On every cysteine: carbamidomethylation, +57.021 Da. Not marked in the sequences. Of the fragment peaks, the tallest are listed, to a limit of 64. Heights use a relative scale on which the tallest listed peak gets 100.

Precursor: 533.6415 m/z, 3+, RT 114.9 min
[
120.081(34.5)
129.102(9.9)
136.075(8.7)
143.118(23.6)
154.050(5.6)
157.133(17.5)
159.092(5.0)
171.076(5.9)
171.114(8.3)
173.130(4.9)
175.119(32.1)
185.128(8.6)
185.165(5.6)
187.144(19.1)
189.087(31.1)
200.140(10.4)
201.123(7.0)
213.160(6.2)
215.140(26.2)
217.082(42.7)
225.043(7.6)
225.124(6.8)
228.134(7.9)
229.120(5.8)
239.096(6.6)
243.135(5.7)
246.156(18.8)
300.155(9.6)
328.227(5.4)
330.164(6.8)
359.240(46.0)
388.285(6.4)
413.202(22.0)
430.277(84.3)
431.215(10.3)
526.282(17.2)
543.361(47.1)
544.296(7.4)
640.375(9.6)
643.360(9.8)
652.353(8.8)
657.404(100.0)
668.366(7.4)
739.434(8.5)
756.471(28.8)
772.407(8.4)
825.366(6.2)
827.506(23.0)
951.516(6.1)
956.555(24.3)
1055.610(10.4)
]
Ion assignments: 175.119 y1; 246.156 y2; 359.240 y3; 430.277 y4; 543.361 y5; 657.404 y6; 756.471 y7; 827.506 y8; 956.555 y9; 1055.610 y10; 217.082 b2; 330.164 b3; 431.215 b4; 544.296 b5; 643.360 b6; 772.407 b7; 640.375 y6-NH3; 413.202 b4-H2O; 526.282 b5-H2O; 189.087 a2; 143.118 int AV-CO; 157.133 int LA-CO; 171.114 int AV; 185.128 int LA; 185.165 int LV-CO; 187.144 int IT-CO; 200.140 int NL-CO; 201.123 int VE-CO; 213.160 int LV; 215.140 int IT; 225.124 int EI-H2O; 228.134 int NL; 229.120 int VE; 243.135 int EI; 300.155 int VEA
Top candidate: SEITLVEAVNLALAR
ID confidence: 99%
Modified residues: none
Formula: C70H123N19O23
Monoisotopic mass: 1597.9039 Da
Protein match: Alpha-ketoacid dehydrogenase subunit beta (EHO51_11155, A0A3G8M5V1)
Observed mass: 1597.903 Da
Residues whose order the peaks leave open: S1-E2

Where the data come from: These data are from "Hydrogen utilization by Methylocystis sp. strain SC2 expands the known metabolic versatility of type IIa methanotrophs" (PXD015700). The sample analysed here came from Methylocystis hydrogenophila. Recorded for this sample: strain: SC2; material: cells. enzyme=trypsin. The measurements were made on Q Exactive.